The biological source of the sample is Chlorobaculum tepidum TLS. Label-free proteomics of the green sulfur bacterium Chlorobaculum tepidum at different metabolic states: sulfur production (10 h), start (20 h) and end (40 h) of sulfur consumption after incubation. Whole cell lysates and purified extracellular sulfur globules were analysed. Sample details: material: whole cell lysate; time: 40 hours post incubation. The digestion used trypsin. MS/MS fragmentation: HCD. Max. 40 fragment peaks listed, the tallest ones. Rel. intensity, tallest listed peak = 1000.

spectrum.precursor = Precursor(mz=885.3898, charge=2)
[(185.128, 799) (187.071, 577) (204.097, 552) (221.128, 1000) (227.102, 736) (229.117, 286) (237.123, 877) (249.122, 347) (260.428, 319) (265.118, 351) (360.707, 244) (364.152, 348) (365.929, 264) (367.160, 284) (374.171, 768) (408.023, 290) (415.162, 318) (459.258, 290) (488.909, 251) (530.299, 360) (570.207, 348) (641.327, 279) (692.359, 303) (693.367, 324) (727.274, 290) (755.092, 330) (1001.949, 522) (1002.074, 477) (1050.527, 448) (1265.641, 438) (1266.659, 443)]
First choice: TFDSFM(ox)PEFIATYNA
Confidence: 90%
Alternatives: none
Chemical formula: C82H112N16O26S
Calculated mass: 1768.7654 Da
Precursor error: -0.2 ppm
Intensity explained: 31%
Bonds covered: 4 of 14
Protein match: NmrA-like domain-containing protein (CT1084, Q8KDG6)
Location: 281-295
Taxon: Chlorobaculum tepidum
Observed mass: 1768.765 Da
Fragment annotation:
mz,ion
221.128,a2
374.171,internal PEF
187.071,y2-NH3
204.097,y2
364.152,b3
249.122,b2
727.274,b6-H2O
367.160,y3